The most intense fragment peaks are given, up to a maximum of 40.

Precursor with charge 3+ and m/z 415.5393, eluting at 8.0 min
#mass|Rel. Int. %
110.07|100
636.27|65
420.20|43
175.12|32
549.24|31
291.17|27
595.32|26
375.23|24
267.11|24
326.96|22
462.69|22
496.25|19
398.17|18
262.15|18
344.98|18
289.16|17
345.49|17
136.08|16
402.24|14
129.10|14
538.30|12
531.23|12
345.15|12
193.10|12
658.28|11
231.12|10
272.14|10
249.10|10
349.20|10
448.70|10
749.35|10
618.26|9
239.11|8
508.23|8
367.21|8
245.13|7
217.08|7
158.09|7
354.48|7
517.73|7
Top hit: TKHEISEMNR
Assignment confidence: 0.99
Mods: none; Elemental formula: C50H85N17O18S; Monoisotopic mass: 1243.5979 Da; Precursor error: -1.5 ppm; Observed mass: 1243.596 Da; Termini: one end was not made by the enzyme
Fragment assignments: imm H at 110.07 | y1-NH3 at 158.09 | y1 at 175.12 | int. SE at 217.08 | int. HE-CO at 239.11 | int. HE-H2O at 249.10 | int. HE at 267.11 | y2-NH3 at 272.14 | y2 at 289.16 | b3-H2O at 349.20 | b3 at 367.21 | y3 at 420.20 | b4 at 496.25 | y8²⁺ at 508.23 | y4-H2O at 531.23 | y4 at 549.24 | y5-H2O at 618.26 | y5 at 636.27 | y6 at 749.35

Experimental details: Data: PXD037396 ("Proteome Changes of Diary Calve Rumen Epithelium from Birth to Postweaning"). Taxonomy: Bos taurus. Sample conditions: strain: Holstein; material: rumen epithelium. The proteins had been digested by trypsin. Run on Q Exactive HF, fragmented with HCD.